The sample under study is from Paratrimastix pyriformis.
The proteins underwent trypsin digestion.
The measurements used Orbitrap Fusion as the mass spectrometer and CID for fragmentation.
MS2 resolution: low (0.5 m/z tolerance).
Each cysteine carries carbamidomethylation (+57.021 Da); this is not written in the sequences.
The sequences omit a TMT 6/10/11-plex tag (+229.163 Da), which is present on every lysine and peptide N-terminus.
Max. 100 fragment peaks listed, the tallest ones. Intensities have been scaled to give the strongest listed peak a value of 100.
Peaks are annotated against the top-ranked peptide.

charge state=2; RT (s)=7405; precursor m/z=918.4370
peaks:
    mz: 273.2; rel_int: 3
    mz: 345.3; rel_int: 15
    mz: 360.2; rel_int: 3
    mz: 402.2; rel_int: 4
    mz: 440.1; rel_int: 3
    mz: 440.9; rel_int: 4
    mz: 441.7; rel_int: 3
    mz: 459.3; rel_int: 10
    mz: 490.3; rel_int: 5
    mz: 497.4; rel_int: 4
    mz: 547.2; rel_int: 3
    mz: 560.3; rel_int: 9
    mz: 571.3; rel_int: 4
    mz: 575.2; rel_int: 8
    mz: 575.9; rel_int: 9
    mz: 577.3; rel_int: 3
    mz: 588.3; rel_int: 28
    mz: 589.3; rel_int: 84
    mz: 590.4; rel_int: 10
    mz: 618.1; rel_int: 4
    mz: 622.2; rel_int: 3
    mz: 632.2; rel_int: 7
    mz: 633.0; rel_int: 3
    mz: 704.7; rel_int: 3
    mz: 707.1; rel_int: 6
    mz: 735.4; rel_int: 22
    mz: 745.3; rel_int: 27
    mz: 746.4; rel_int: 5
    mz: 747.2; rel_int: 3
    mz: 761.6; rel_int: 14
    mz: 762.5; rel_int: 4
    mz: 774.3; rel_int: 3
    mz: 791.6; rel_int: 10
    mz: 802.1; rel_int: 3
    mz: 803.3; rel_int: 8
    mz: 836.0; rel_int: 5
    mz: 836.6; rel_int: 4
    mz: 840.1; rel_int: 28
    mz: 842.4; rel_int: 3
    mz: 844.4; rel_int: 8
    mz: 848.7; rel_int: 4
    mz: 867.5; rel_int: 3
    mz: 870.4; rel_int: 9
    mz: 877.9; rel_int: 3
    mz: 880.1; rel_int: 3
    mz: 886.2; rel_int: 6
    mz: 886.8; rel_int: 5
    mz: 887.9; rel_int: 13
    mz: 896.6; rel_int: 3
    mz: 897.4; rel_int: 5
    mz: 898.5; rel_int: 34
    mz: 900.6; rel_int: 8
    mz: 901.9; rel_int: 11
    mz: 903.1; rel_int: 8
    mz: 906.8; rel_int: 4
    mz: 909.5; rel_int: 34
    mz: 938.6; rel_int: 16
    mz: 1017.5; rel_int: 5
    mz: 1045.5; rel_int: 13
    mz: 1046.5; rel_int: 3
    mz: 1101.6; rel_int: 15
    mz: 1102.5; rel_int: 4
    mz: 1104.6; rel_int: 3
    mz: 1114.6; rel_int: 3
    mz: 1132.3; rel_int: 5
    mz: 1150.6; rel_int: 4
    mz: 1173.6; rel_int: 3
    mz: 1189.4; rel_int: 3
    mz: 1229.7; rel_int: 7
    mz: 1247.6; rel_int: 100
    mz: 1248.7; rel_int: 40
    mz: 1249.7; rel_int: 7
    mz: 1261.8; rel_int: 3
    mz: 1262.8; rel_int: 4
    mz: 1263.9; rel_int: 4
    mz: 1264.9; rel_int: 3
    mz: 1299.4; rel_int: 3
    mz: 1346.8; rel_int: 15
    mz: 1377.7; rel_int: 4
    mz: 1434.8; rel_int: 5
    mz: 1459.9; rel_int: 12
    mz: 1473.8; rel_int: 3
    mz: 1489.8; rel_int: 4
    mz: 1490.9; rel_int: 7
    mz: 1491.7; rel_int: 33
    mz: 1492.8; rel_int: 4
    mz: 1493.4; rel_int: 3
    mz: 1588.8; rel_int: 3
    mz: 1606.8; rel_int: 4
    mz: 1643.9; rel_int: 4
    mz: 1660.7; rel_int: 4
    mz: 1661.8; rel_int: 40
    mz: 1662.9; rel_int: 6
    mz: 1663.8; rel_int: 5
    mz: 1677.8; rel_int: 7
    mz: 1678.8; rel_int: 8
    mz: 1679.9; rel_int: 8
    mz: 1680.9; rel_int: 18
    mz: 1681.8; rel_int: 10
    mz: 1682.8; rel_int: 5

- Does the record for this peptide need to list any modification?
  The answer is no.

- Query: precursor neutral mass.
  1834.859 Da = 2 × (m/z − 1.00728).

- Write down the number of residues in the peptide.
  Its length is 14 residues.

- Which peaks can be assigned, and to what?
  y2-NH3 (273.2); b1 (345.3); y3-NH3 (360.2); b3 (459.3); y4 (490.3); a4 (560.3); b4 (588.3); y5 (589.3); y5 isotope (590.4); b5 (735.4); y7 (791.6); a6 (870.4); b6 (898.5); parent-H2O²⁺ (909.5); y8 (938.6); a7 (1017.5); b7 (1045.5); b7 isotope (1046.5); y9 (1101.6); y9 isotope (1102.5); a8 (1104.6); b8-H2O (1114.6); b9-H2O (1229.7); b9 (1247.6); y10 (1248.7); y10 isotope (1249.7); b10 (1346.8); y11 (1377.7); y12 (1434.8); b11 (1459.9); y13-H2O (1473.8); y13 (1491.7); y13 isotope (1492.8); b13-H2O (1643.9); b13 (1661.8); b13 isotope (1662.9)

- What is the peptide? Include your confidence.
  DGGEFYFSDVISDR, 99%

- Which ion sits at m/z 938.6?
  The ion at m/z 938.6 is y8, corresponding to the last 8 residues (FSDVISDR), charge 1+.

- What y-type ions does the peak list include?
  y4, y5, y7, y8, y9, y10, y11, y12 and y13.